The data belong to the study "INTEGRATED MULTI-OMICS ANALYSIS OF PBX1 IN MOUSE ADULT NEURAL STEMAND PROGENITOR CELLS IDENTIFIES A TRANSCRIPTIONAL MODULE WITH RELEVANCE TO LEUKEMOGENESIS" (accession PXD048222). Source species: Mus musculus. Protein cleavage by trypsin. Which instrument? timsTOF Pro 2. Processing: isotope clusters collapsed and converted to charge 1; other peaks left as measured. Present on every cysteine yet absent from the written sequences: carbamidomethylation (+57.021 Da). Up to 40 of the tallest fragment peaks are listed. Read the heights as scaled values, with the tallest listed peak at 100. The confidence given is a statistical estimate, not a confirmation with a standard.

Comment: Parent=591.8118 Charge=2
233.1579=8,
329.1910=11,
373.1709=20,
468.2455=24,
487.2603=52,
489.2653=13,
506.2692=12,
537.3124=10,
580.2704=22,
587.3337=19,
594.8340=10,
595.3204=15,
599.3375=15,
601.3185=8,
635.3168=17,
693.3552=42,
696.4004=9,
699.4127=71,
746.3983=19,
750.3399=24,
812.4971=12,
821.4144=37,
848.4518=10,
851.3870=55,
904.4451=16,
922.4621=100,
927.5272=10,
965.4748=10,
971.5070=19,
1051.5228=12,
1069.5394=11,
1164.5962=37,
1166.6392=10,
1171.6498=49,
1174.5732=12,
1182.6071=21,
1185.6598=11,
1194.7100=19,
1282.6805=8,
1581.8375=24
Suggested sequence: LFTQLAM(ox)SGAK
Est. probability: 99%
Modified residues: oxidation on M7; Chemical formula: C52H87N13O16S; Precursor mass error: -2.0 ppm; Explained intensity: 30%; Cleavages seen: 6 of 10; Species: Mus musculus; Measured neutral mass: 1181.609 Da; Residues whose order the peaks leave open: T3-Q4, A6-M7, S8-G9, A10-K11
Peak identities:
233.1579=8 n/a,
329.1910=11 n/a,
373.1709=20 n/a,
468.2455=24 n/a,
487.2603=52 n/a,
489.2653=13 n/a,
506.2692=12 n/a,
537.3124=10 n/a,
580.2704=22 y6,
587.3337=19 n/a,
594.8340=10 n/a,
595.3204=15 n/a,
599.3375=15 n/a,
601.3185=8 n/a,
635.3168=17 n/a,
693.3552=42 y7,
696.4004=9 n/a,
699.4127=71 n/a,
746.3983=19 n/a,
750.3399=24 n/a,
812.4971=12 n/a,
821.4144=37 b7,
848.4518=10 n/a,
851.3870=55 n/a,
904.4451=16 y9-H2O,
922.4621=100 y9,
927.5272=10 n/a,
965.4748=10 b9,
971.5070=19 n/a,
1051.5228=12 y10-H2O,
1069.5394=11 y10,
1164.5962=37 n/a,
1166.6392=10 n/a,
1171.6498=49 n/a,
1174.5732=12 n/a,
1182.6071=21 parent,
1185.6598=11 n/a,
1194.7100=19 n/a,
1282.6805=8 n/a,
1581.8375=24 n/a